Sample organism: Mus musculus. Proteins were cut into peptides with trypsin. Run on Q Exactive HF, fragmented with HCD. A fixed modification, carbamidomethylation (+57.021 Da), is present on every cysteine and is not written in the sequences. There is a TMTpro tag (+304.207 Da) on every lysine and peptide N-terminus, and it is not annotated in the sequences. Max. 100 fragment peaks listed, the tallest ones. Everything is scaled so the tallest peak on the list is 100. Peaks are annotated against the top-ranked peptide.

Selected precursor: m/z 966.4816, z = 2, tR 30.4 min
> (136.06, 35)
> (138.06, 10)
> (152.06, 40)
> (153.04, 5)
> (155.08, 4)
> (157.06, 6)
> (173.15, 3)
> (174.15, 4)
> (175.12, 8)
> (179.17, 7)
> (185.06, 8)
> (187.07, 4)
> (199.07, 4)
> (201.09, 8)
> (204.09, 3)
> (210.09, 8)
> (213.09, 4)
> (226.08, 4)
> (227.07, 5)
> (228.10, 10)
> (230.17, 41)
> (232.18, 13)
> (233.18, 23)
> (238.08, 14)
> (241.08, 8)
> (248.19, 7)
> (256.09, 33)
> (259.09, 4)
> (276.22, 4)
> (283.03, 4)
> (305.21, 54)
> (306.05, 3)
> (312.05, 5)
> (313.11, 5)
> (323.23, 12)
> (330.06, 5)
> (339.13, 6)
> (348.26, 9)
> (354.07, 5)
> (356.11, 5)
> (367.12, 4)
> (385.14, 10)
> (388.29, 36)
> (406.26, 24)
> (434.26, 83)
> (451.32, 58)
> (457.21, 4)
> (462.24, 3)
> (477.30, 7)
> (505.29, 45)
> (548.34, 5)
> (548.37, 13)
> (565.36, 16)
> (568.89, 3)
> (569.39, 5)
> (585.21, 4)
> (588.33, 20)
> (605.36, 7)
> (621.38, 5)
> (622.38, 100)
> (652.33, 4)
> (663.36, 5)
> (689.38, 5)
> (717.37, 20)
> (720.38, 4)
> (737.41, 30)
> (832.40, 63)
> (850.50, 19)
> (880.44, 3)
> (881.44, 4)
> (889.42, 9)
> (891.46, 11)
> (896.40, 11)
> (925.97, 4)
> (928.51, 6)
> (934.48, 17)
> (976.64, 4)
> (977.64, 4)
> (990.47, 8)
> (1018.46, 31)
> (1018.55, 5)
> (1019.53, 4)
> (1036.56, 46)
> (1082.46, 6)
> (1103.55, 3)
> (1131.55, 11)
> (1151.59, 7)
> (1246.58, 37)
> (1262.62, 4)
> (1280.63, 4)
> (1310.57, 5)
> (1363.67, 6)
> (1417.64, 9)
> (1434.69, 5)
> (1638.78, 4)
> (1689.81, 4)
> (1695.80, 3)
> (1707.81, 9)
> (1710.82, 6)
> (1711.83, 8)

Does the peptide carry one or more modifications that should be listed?
Yes, oxidation on M3.

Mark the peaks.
{"305.21": "whole tag", "406.26": "a1", "434.26": "b1", "451.32": "y1", "477.30": "a2", "505.29": "b2", "548.34": "y2-NH3", "565.36": "y2", "588.33": "b3-CH4SO", "605.36": "y3-NH3", "622.38": "y3", "652.33": "b3", "717.37": "b4-CH4SO", "720.38": "y4-NH3", "737.41": "y4", "832.40": "b5-CH4SO", "850.50": "y5", "889.42": "b6-CH4SO", "896.40": "b5", "934.48": "parent-CH4SO²⁺", "1018.46": "b7-CH4SO", "1018.55": "y7-H2O", "1019.53": "y7-NH3", "1036.56": "y7", "1082.46": "b7", "1131.55": "b8-CH4SO", "1151.59": "y8", "1246.58": "b9-CH4SO", "1262.62": "y9-H2O", "1280.63": "y9", "1310.57": "b9", "1363.67": "y10-CH4SO", "1417.64": "b11-CH4SO"}

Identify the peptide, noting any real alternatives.
#1 EAM(ox)EDGEIDGNK 0.99

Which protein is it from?
Nucleolin (Ncl, P09405), residues 625 to 636.

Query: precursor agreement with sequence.
Calculation gives m/z 966.4792, hence an error of +2.4 ppm.

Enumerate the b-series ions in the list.
b1, b2, b3, b5, b7 and b9.